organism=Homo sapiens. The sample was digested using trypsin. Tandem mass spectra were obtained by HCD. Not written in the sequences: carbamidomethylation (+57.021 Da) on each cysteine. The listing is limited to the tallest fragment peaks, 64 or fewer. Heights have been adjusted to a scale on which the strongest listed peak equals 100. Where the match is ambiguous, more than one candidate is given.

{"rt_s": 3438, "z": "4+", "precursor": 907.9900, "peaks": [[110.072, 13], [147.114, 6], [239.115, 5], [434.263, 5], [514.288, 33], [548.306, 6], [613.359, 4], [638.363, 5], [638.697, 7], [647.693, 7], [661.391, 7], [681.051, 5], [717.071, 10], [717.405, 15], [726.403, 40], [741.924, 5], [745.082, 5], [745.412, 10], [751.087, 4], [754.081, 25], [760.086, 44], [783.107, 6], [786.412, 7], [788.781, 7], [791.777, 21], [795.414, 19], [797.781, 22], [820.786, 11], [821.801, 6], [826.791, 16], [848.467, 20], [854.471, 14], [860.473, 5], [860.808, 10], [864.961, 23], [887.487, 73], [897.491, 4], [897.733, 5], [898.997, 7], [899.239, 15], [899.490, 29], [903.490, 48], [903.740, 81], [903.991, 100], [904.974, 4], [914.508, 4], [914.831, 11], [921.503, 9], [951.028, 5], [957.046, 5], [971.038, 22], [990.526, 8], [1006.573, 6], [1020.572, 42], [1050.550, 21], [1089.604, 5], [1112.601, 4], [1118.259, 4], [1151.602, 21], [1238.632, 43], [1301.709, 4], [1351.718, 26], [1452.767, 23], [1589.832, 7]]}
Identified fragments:
m/z 147.114: y1
m/z 434.263: y4
m/z 548.306: y5
m/z 661.391: y6
m/z 887.487: y8
m/z 1050.550: y9
m/z 1151.602: y10
m/z 1238.632: y11
m/z 1351.718: y12
m/z 1452.767: y13
m/z 1589.832: y14
m/z 795.414: y14²⁺
m/z 951.028: y17²⁺
m/z 1301.709: y23²⁺
m/z 514.288: b9²⁺
m/z 613.359: b11²⁺
m/z 741.924: b13²⁺
m/z 864.961: b15²⁺
m/z 921.503: b16²⁺
m/z 971.038: b17²⁺
m/z 647.693: b17³⁺
m/z 1020.572: b18²⁺
m/z 726.403: b19³⁺
m/z 760.086: b20³⁺
m/z 797.781: b21³⁺
m/z 826.791: b22³⁺
m/z 860.473: b23³⁺
m/z 914.831: b24³⁺
m/z 786.412: y14-H2O²⁺
m/z 903.490: parent-H2O⁴⁺
m/z 903.740: parent-NH3⁴⁺
m/z 239.115: int(HT)
m/z 110.072: imm. H
m/z 860.808: b23³⁺ 13C
m/z 903.991: parent-NH3⁴⁺ 13C
Potential peptides:
* ATISRRLNDVVKEMDIVVHTLSTYPELNSSIK (prob. 99%)
PTMs: none | Calculated monoisotopic mass: 3627.9294 Da | Precursor error: +0.4 ppm | Source protein: Vacuolar protein sorting-associated protein 26B (VPS26B, Q4G0F5) | Position in protein: 132-163 | Measured neutral mass: 3627.931 Da | Stretches of unproven order: A1-D9, K12-E13, M14-D15, P25-E26, S29-I31